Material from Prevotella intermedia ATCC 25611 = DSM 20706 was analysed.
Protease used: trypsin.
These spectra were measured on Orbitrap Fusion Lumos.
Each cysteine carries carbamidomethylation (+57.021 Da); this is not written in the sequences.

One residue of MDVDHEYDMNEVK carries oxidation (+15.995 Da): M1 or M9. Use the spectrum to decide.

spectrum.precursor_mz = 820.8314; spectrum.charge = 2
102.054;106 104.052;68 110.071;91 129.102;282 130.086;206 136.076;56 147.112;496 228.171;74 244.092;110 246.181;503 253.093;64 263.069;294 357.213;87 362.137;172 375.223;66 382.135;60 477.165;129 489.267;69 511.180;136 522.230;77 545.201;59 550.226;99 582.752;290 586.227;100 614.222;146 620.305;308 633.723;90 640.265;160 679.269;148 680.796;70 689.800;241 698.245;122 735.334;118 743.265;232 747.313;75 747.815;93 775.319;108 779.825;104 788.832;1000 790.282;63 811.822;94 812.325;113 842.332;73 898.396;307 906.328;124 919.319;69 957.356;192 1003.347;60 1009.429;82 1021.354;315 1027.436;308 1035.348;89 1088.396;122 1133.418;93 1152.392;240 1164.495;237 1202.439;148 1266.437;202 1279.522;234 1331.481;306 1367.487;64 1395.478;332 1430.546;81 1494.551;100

The site is M1: M[+15.9949]DVDHEYDMNEVK. The site that agrees with y5 at 620.305, b8 at 1021.354 and y8 at 1027.436 is M1 and not M9.

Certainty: almost certain, 99%
Fragment matches: y1 (147.112), y2 (246.181), y3 (375.223), y4 (489.267), y5 (620.305), y6 (735.334), y7 (898.396), y8 (1027.436), y9 (1164.495), y9^2+ (582.752), y10 (1279.522), y10^2+ (640.265), y11^2+ (689.800), y12^2+ (747.313), b2 (263.069), b3 (362.137), b4 (477.165), b5 (614.222), b6 (743.265), b7 (906.328), b8 (1021.354), b8^2+ (511.180), b9 (1152.392), b10 (1266.437), b10^2+ (633.723), b11 (1395.478), b11^2+ (698.245), b12 (1494.551), y1-H2O (129.102), y1-NH3 (130.086), y2-H2O (228.171), y3-H2O (357.213), y8-H2O (1009.429), y11-H2O^2+ (680.796), b5-CH4SO (550.226), b6-CH4SO (679.269), b7-CH4SO (842.332), b8-CH4SO (957.356), b8-H2O (1003.347), b9-CH4SO (1088.396), b10-CH4SO (1202.439), b11-CH4SO (1331.481), b12-CH4SO (1430.546), a5 (586.227), a11 (1367.487), prec-CH4SO^2+ (788.832), prec-H2O^2+ (811.822), prec-NH3^2+ (812.325), int. NE (244.092), int. DH (253.093), int. DHE (382.135), int. DHEY (545.201), E immonium (102.054), M immonium (104.052), H immonium (110.071), Y immonium (136.076), y12^2+ isotope (747.815)